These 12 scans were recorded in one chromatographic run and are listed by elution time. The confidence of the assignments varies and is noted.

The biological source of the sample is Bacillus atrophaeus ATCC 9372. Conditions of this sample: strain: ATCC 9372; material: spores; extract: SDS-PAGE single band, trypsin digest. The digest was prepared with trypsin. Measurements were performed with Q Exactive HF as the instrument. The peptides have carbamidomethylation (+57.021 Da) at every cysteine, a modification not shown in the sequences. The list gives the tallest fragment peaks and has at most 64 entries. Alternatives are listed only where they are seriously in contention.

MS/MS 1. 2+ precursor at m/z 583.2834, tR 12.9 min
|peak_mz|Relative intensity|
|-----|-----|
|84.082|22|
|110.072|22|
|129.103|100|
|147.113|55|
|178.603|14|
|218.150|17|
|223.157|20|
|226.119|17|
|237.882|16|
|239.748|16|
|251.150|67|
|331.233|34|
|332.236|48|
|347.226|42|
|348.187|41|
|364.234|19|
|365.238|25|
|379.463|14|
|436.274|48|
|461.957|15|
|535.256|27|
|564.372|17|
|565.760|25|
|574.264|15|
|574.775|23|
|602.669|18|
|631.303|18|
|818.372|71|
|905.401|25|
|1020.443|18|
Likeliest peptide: GRGYTPADSNK (confidence 90%)
Precursor error: -0.1 ppm | Bond coverage: 4 of 10 | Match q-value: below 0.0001 | From protein: DNA-directed RNA polymerase subunit alpha (rpoA, A0ABM5M3N7) | Neutral mass: 1164.552 Da
Interpreted peaks: 147.113 = y1 | 348.187 = y3 | 631.303 = y6 | 535.256 = b5 | 818.372 = b8 | 905.401 = b9 | 129.103 = y1-H2O | 574.264 = p-H2O++ | 574.775 = p-NH3++ | 84.082 = K-NH3 immonium

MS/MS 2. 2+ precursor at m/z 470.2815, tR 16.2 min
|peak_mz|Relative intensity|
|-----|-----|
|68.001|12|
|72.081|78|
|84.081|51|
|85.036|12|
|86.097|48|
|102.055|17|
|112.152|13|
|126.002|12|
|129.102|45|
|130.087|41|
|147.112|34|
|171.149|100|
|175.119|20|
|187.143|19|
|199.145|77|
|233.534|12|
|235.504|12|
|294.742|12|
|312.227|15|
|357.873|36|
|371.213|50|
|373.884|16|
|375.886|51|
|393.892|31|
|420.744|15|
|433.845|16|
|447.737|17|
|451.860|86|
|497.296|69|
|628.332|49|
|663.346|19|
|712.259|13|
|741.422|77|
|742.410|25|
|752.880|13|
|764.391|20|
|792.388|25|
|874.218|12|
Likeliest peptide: VVIMGHKR (confidence 99%)
Precursor error: +0.1 ppm | Bond coverage: 5 of 7 | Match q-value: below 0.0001 | From protein: ABC efflux transporter ATP-binding protein (BATR1942_04980, A0ABN3Z7D6) | Neutral mass: 938.548 Da
Interpreted peaks: 175.119 = y1 | 497.296 = y4 | 628.332 = y5 | 741.422 = y6 | 371.213 = y6++ | 420.744 = y7++ | 199.145 = b2 | 312.227 = b3 | 171.149 = a2 | 72.081 = V immonium | 84.081 = K-NH3 immonium | 86.097 = L/I immonium

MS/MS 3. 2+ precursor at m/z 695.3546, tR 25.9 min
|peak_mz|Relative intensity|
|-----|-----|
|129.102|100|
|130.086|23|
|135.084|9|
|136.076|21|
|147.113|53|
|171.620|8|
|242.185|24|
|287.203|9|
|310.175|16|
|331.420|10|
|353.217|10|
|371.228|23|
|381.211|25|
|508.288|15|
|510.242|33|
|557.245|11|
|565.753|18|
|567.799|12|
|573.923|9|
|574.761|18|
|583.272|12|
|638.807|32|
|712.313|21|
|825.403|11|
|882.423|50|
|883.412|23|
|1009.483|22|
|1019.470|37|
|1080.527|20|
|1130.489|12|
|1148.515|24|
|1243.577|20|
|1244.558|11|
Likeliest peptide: LKEHGLESDAYK (confidence 99%)
Precursor error: +0.8 ppm | Bond coverage: 10 of 11 | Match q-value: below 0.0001 | From protein: Asparagine--tRNA ligase (asnC, A0ABN3Z9H5) | Neutral mass: 1388.695 Da
Interpreted peaks: 147.113 = y1 | 310.175 = y2 | 381.211 = y3 | 583.272 = y5 | 712.313 = y6 | 825.403 = y7 | 882.423 = y8 | 1019.470 = y9 | 510.242 = y9++ | 1148.515 = y10 | 574.761 = y10++ | 638.807 = y11++ | 242.185 = b2 | 371.228 = b3 | 508.288 = b4 | 1009.483 = b9 | 1080.527 = b10 | 1243.577 = b11 | 129.102 = y1-H2O | 130.086 = y1-NH3 | 1130.489 = y10-H2O | 565.753 = y10-H2O++ | 353.217 = b3-H2O | 136.076 = Y immonium

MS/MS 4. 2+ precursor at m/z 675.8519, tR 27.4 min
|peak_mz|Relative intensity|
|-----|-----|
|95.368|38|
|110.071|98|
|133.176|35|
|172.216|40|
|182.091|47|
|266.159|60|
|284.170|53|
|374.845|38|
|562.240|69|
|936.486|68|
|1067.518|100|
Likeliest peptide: SLREEALHMHK (confidence 60%)
Neutral mass: 1349.689 Da
Interpreted peaks: 284.170 = y2 | 936.486 = b8 | 1067.518 = b9 | 266.159 = y2-H2O | 110.071 = H immonium

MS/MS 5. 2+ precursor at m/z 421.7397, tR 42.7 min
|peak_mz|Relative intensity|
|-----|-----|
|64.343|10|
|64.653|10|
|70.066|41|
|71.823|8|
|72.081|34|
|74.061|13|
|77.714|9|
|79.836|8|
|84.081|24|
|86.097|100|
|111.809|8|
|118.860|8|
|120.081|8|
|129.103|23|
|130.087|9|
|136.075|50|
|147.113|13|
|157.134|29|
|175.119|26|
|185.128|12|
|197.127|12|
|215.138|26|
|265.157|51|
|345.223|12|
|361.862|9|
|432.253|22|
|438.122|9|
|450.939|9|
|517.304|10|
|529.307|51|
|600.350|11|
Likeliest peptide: ELAPSGIR (confidence 99%)
Precursor error: -1.1 ppm | Bond coverage: 5 of 7 | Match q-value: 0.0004 | From protein: 3-ketoacyl-(Acyl-carrier-protein) reductase (fabG, A0ABM5LWQ1) | Neutral mass: 841.465 Da
Interpreted peaks: 175.119 = y1 | 345.223 = y3 | 432.253 = y4 | 529.307 = y5 | 265.157 = y5++ | 600.350 = y6 | 215.138 = a2 | 157.134 = LA-CO internal | 185.128 = LA internal | 70.066 = P immonium | 86.097 = L/I immonium

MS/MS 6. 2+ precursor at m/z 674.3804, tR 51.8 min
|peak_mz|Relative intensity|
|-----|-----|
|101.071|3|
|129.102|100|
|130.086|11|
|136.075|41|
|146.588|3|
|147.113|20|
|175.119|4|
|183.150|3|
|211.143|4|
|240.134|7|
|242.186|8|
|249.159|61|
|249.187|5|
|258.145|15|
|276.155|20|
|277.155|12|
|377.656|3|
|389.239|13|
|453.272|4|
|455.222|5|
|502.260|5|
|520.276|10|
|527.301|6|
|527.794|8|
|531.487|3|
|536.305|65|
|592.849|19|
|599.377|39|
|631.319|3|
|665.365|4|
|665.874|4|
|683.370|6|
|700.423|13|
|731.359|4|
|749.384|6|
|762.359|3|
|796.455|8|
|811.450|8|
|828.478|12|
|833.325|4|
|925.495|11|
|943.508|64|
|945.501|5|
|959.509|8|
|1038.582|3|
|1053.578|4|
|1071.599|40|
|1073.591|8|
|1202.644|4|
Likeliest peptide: YLKDQTPLLEK (confidence 99%)
Precursor error: +1.2 ppm | Bond coverage: 9 of 10 | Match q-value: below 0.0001 | From protein: Metalloprotease (BATR1942_06230, A0ABM5LWT2) | Neutral mass: 1346.746 Da
Interpreted peaks: 147.113 = y1 | 276.155 = y2 | 389.239 = y3 | 599.377 = y5 | 700.423 = y6 | 828.478 = y7 | 943.508 = y8 | 1071.599 = y9 | 536.305 = y9++ | 592.849 = y10++ | 277.155 = b2 | 520.276 = b4 | 749.384 = b6 | 959.509 = b8 | 129.102 = y1-H2O | 130.086 = y1-NH3 | 258.145 = y2-H2O | 811.450 = y7-NH3 | 925.495 = y8-H2O | 527.301 = y9-H2O++ | 502.260 = b4-H2O | 527.794 = b9-H2O++ | 249.159 = a2 | 183.150 = PL-CO internal | 211.143 = PL internal | 242.186 = LK internal | 453.272 = PLLE internal | 101.071 = Q immonium | 136.075 = Y immonium

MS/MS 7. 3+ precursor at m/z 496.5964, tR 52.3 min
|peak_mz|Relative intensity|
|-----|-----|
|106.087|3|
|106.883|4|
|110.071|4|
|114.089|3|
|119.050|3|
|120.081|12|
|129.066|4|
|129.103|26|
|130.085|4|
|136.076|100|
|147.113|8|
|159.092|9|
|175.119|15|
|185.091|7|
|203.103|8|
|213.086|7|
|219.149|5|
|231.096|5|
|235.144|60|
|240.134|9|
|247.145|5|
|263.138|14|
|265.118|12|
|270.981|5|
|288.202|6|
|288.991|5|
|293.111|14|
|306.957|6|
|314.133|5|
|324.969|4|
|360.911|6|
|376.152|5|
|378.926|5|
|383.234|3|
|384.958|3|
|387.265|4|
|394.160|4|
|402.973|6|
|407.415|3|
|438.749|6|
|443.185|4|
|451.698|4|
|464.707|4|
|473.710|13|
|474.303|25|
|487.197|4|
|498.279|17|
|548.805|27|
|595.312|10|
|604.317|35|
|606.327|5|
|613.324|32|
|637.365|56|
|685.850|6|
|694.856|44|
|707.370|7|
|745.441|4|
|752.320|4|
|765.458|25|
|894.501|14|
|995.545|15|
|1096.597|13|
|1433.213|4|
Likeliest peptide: VYETTEKYSVLR (confidence 99%)
Precursor error: +0.4 ppm | Bond coverage: 11 of 11 | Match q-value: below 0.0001 | From protein: GTPase Der (engA, A0ABN3ZB85) | Neutral mass: 1486.767 Da
Interpreted peaks: 175.119 = y1 | 288.202 = y2 | 387.265 = y3 | 474.303 = y4 | 637.365 = y5 | 765.458 = y6 | 383.234 = y6++ | 894.501 = y7 | 995.545 = y8 | 498.279 = y8++ | 1096.597 = y9 | 548.805 = y9++ | 613.324 = y10++ | 694.856 = y11++ | 263.138 = b2 | 438.749 = y7-H2O++ | 604.317 = y10-H2O++ | 685.850 = y11-H2O++ | 235.144 = a2 | 185.091 = TT-H2O internal | 203.103 = TT internal | 213.086 = ET-H2O internal | 231.096 = ET internal | 265.118 = YE-CO internal | 293.111 = YE internal | 376.152 = YET-H2O internal | 394.160 = YET internal | 136.076 = Y immonium

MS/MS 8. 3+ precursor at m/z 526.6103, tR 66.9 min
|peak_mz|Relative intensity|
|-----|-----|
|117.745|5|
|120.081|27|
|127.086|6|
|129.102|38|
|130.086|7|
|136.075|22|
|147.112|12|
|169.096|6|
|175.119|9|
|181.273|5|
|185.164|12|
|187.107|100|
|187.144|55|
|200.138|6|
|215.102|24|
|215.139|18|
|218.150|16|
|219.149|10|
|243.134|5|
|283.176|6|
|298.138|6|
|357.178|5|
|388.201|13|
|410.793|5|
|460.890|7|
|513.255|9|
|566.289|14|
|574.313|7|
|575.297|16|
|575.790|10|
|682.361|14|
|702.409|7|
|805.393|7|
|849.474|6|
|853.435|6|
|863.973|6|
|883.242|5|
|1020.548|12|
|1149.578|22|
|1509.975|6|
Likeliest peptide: DVTIEGNFKVQEAK (confidence 99%)
Precursor error: -0.4 ppm | Bond coverage: 8 of 13 | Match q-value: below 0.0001 | From protein: Multifunctional fusion protein (secD, A0ABN3ZG29) | Neutral mass: 1576.809 Da
Interpreted peaks: 147.112 = y1 | 218.150 = y2 | 574.313 = y5 | 702.409 = y6 | 849.474 = y7 | 1020.548 = y9 | 1149.578 = y10 | 575.297 = y10++ | 682.361 = y12++ | 215.102 = b2 | 129.102 = y1-H2O | 130.086 = y1-NH3 | 200.138 = y2-H2O | 566.289 = y10-H2O++ | 298.138 = b3-H2O | 187.107 = a2 | 187.144 = TI-CO internal | 215.139 = TI internal | 243.134 = IE internal | 357.178 = VQE internal | 120.081 = F immonium

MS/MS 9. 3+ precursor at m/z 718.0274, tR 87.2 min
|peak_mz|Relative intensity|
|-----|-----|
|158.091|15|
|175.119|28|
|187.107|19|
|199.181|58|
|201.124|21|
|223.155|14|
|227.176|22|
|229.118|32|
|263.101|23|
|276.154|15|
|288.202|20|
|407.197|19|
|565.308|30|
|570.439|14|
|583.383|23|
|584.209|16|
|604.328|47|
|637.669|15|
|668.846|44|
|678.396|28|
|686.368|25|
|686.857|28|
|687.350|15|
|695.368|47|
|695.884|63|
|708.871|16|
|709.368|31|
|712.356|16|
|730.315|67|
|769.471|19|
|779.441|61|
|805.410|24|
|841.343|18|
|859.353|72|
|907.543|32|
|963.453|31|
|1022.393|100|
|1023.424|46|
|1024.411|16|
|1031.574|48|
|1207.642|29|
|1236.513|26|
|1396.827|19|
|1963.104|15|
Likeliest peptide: LLKEVSVFDVYEGEHMEK (confidence 99%)
Precursor error: +2.1 ppm | Bond coverage: 9 of 17 | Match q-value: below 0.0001 | From protein: Phenylalanine--tRNA ligase beta subunit (pheT, A0ABM5LZQ7) | Neutral mass: 2151.060 Da
Interpreted peaks: 276.154 = y2 | 407.197 = y3 | 730.315 = y6 | 859.353 = y7 | 1236.513 = y10 | 963.453 = y16++ | 227.176 = b2 | 583.383 = b5 | 769.471 = b7 | 1031.574 = b9 | 841.343 = y7-H2O | 199.181 = a2 | 712.356 = p-NH3+++

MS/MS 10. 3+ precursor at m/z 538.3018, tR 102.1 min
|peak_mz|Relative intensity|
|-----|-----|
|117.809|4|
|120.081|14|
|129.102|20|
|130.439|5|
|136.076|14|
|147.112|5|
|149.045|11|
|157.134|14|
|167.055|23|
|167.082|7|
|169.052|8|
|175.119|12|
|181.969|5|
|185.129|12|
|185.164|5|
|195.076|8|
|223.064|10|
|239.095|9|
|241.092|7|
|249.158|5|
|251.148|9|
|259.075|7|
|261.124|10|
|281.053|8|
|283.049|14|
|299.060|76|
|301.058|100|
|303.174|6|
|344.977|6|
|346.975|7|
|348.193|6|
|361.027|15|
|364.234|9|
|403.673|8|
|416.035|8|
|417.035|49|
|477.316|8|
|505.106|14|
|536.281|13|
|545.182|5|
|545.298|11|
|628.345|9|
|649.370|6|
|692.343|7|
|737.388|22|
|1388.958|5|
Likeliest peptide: LHIIPFTVM(+15.99)LEQR (confidence 90%)
Precursor error: +1.8 ppm | Bond coverage: 7 of 12 | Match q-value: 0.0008 | From protein: Acetyltransferase (BATR1942_16980, A0ABM5M292) | Neutral mass: 1611.884 Da
Interpreted peaks: 175.119 = y1 | 303.174 = y2 | 545.298 = y4 | 692.343 = y5 | 251.148 = b2 | 364.234 = b3 | 477.316 = b4 | 120.081 = F immonium

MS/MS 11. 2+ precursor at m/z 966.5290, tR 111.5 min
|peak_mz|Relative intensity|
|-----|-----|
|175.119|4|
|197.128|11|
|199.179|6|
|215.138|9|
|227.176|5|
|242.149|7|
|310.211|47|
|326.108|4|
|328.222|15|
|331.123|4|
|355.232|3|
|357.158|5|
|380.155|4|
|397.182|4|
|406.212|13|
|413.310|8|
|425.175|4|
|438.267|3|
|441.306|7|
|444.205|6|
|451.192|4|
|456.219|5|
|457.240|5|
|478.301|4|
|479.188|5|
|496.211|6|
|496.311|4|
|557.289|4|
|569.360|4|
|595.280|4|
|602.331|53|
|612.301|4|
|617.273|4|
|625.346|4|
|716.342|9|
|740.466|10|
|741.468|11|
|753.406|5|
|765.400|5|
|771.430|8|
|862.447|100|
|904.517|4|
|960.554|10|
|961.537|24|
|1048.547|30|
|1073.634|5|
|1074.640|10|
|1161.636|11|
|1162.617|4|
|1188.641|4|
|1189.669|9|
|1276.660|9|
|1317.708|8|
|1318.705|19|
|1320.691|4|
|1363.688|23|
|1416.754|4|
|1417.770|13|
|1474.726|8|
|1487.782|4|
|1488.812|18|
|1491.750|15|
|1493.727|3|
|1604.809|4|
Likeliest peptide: LTLIQSDISVPYPVCVK (confidence 99%)
Precursor error: -0.2 ppm | Bond coverage: 11 of 16 | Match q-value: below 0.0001 | From protein: 6-phosphogluconolactonase (BATR1942_04190, A0ABN3Z899) | Neutral mass: 1931.043 Da
Interpreted peaks: 406.212 = y3 | 602.331 = y5 | 765.400 = y6 | 862.447 = y7 | 1048.547 = y9 | 1161.636 = y10 | 1276.660 = y11 | 1363.688 = y12 | 1491.750 = y13 | 215.138 = b2 | 328.222 = b3 | 441.306 = b4 | 569.360 = b5 | 771.430 = b7 | 1474.726 = y13-NH3 | 197.128 = b2-H2O | 310.211 = b3-H2O | 753.406 = b7-H2O | 413.310 = a4 | 199.179 = LI-CO internal | 227.176 = LI internal | 242.149 = IQ internal | 331.123 = QSD internal | 355.232 = LIQ internal | 357.158 = PVC internal | 444.205 = IQSD internal | 617.273 = PYPVC internal | 716.342 = PYPVCV internal
Likely interfering peptide: GNGNVAVEDIGYPELILR (2+, m/z 965.01): 175.119 = y1 | 740.466 = y6 | 960.554 = y8 | 1073.634 = y9 | 1317.708 = y11

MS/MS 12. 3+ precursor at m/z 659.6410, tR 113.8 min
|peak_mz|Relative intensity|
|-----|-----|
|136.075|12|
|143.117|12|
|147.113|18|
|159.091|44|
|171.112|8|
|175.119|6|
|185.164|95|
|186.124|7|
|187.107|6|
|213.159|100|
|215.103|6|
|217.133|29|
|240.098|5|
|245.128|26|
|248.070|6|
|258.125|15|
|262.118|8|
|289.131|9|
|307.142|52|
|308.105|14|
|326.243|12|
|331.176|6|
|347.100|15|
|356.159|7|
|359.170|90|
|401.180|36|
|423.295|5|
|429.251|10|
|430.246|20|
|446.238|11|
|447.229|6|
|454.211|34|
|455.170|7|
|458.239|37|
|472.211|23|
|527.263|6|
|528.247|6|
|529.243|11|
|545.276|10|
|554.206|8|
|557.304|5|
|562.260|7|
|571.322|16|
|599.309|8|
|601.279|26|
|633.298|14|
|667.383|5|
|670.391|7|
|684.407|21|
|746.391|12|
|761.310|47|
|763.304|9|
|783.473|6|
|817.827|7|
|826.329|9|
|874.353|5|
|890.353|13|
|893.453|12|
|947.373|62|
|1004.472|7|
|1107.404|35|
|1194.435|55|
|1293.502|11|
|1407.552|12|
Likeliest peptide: VIIPFNVSCGECFFCK (confidence 99%)
Precursor error: +0.9 ppm | Bond coverage: 14 of 15 | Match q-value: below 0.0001 | From protein: Probable NAD alcohol dehydrogenase (BATR1942_01965, A0ABN3Z5W8) | Neutral mass: 1975.901 Da
Interpreted peaks: 147.113 = y1 | 307.142 = y2 | 454.211 = y3 | 601.279 = y4 | 761.310 = y5 | 890.353 = y6 | 947.373 = y7 | 1107.404 = y8 | 554.206 = y8++ | 1194.435 = y9 | 1293.502 = y10 | 1407.552 = y11 | 826.329 = y13++ | 213.159 = b2 | 326.243 = b3 | 423.295 = b4 | 684.407 = b6 | 783.473 = b7 | 289.131 = y2-H2O | 817.827 = y13-NH3++ | 667.383 = b6-NH3 | 185.164 = a2 | 187.107 = VS internal | 217.133 = PF-CO internal | 245.128 = PF internal | 248.070 = SC internal | 262.118 = FN internal | 308.105 = CF internal | 347.100 = CGE internal | 359.170 = PFN internal | 455.170 = CFF internal | 458.239 = PFNV internal